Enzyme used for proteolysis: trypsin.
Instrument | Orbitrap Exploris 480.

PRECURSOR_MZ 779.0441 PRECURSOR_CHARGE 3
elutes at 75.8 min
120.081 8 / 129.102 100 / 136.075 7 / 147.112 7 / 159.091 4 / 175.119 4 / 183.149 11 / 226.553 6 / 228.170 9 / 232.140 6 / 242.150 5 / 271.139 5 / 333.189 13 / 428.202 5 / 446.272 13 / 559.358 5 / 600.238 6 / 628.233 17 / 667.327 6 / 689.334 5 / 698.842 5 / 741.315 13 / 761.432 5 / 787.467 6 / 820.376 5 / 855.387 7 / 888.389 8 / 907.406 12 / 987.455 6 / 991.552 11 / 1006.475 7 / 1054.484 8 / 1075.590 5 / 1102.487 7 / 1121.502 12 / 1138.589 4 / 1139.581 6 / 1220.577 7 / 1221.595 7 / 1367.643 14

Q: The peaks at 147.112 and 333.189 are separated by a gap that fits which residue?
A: The difference is 186.077, which corresponds to tryptophan (W), residue mass 186.079.

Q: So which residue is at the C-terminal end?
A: It is lysine (K).

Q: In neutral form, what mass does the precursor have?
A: 2334.110 Da, found by subtracting 1.00728 from the m/z and multiplying the difference by 3.

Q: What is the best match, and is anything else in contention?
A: KVPDYDHIFVDVSMNQNWK
Match probability: 0.99

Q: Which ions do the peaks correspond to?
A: {"120.081": "F immonium", "129.102": "y1-H2O", "136.075": "Y immonium", "147.112": "y1", "159.091": "W immonium", "228.170": "b2", "333.189": "y2", "428.202": "b7++", "628.233": "int(PDYDH)", "689.334": "y5", "741.315": "int(PDYDHI)", "820.376": "y6", "907.406": "y7", "1006.475": "y8", "1054.484": "y17++", "1121.502": "y9", "1220.577": "y10", "1367.643": "y11"}
Probably co-isolated: AAQM(+15.99)M(+15.99)GFDLILTGR (2+), giving y1 175.119, y2 232.140, b3 271.139, y4 446.272, y5 559.358, y7 787.467, y9 991.552, y10 1138.589